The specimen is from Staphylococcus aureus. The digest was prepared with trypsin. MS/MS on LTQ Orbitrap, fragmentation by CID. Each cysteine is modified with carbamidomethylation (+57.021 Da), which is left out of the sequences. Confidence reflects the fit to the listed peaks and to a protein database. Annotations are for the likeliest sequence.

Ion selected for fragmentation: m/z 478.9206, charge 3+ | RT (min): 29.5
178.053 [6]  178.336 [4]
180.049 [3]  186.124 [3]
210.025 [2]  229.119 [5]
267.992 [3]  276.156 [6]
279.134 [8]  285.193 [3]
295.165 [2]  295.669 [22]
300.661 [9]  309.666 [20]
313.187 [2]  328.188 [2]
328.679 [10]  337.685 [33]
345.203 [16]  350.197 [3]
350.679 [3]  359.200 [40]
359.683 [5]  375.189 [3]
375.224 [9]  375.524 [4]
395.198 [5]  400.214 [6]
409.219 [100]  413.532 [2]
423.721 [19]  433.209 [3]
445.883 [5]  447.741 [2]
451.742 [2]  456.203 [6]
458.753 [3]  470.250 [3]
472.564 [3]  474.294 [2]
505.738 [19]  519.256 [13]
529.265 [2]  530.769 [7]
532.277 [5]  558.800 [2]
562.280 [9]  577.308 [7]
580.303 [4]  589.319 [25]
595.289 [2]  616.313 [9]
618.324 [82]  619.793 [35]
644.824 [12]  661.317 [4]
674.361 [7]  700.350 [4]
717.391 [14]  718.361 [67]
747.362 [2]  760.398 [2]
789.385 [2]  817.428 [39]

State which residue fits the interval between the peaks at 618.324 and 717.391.
They sit 99.067 apart, and that matches valine (V) (residue mass 99.068).

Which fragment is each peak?
276.156 (y2 +EK) | 375.224 (y3 +V) | 474.294 (y4 +V) | 589.319 (y5 +D) | 295.165 (y5^2+) | 718.361 (y6 +E) | 359.683 (y6^2+) | 817.428 (y7 +V) | 409.219 (y7^2+) | 458.753 (y8^2+ +V) | 186.124 (b2 +GK) | 519.256 (b5 +FDA) | 618.324 (b6 +V) | 309.666 (b6^2+) | 717.391 (b7 +V) | 359.200 (b7^2+) | 423.721 (b8^2+ +E) | 530.769 (b10^2+ +DV) | 580.303 (b11^2+ +V) | 644.824 (b12^2+ +E) | 700.350 (y6-H2O) | 350.679 (y6-H2O^2+) | 400.214 (y7-H2O^2+) | 616.313 (y11-H2O^2+) | 300.661 (b6-H2O^2+) | 350.197 (b7-H2O^2+) | 229.119 (VE internal) | 328.188 (VVE internal) | 433.209 (FDAV internal)

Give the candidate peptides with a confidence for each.
GKFDAVVEDVVEK [99%]

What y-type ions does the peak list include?
y2, y3, y4, y5, y6, y7 and y8.

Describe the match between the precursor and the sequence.
That is an error of -0.2 ppm, since the calculated m/z is 478.9207.

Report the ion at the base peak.
The peak at m/z 409.219 is assigned to y7^2+, which represents the last 7 residues (VEDVVEK), charge 2+.